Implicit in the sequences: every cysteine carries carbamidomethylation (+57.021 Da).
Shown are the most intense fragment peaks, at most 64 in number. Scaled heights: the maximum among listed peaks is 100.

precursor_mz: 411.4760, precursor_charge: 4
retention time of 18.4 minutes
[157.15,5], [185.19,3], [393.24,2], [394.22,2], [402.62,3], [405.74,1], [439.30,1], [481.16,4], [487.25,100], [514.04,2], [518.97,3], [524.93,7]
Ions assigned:
487.25	y13+++
524.93	y14+++
185.19	b2
157.15	a2
Proposed sequence: AITHMEGDKLVSTIK
Confidence: toss-up
Observed mass: 1641.875 Da

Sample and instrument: The origin of the sample is Equus caballus. The study characterizes oxytocinase (LNPEP) and oxytocin (OXT) in mares across reproductive states and tissues. For LC-MS/MS, SDS-PAGE gel bands at the expected molecular weights of LNPEP (about 115-150 kDa) and OXT (about 10-17 kDa) were excised from equine tissue extracts to confirm protein identity. Digestion was done with trypsin. Spectra were acquired on Orbitrap Fusion. Low-resolution MS/MS; allow 0.5 m/z on fragment masses.